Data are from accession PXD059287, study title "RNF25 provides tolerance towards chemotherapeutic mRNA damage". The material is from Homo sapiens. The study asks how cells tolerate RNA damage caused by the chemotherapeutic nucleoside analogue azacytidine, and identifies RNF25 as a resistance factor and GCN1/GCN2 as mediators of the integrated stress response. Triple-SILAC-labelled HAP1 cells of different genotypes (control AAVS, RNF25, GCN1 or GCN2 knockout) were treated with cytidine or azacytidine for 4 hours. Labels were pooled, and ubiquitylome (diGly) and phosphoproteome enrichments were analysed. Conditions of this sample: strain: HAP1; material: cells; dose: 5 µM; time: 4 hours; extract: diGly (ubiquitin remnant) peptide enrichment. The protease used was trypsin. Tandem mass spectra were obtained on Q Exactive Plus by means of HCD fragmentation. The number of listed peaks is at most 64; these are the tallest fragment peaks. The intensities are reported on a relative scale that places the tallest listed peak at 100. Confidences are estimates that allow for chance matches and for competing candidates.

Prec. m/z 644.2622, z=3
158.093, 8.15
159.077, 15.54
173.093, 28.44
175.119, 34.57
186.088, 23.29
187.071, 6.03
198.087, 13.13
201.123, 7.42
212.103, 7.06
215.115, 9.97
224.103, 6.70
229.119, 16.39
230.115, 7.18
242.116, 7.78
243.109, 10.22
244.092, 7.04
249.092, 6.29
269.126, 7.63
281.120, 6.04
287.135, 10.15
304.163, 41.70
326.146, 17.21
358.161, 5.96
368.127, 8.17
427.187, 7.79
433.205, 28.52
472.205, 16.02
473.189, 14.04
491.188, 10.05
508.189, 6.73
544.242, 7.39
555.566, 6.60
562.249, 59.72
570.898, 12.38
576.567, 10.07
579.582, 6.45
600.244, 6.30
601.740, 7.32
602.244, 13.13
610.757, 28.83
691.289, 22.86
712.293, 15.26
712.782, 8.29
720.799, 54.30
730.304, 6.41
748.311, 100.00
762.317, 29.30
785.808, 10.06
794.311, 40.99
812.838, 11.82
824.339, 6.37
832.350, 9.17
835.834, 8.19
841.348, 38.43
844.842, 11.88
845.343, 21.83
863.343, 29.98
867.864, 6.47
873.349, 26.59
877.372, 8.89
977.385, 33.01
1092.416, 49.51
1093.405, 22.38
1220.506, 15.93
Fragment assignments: 175.119 is y1 +R, 304.163 is y2 +E, 433.205 is y3 +E, 562.249 is y4 +E, 691.289 is y5 +E, 748.311 is y6 +G, 863.343 is y7 +D, 977.385 is y8 +N, 1092.416 is y9 +D, 1220.506 is y10 +K, 610.757 is y10++, 720.799 is y12++ +GY, 794.311 is y13++ +M[Oxidation], 844.842 is y14++ +T, 873.349 is y15++ +G, 186.088 is b3 +GGA, 243.109 is b4 +G, 491.188 is b6 +TM[Oxidation], 287.135 is y2-NH3, 544.242 is y4-H2O, 730.304 is y6-H2O, 602.244 is y10-NH3++, 712.293 is y12-NH3++, 762.317 is y13-CH4SO++, 785.808 is y13-NH3++, 812.838 is y14-CH4SO++, 835.834 is y14-H2O++, 841.348 is y15-CH4SO++, 326.146 is b5-H2O, 158.093 is a3, 215.115 is a4, 159.077 is int. GT, 187.071 is int. GE, 212.103 is int. AGT-H2O, 230.115 is int. AGT, 249.092 is int. TM[Oxidation], 368.127 is int. M[Oxidation]GY, 845.343 is y14++ isotope
Rank 1: GGAGTM[Oxidation]GYKDNDGEEEER (firm, 99%)
Calculated monoisotopic mass: 1929.7647 Da | Backbone bonds with an ion: 14 of 17 | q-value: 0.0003 | Observed mass: 1929.765 Da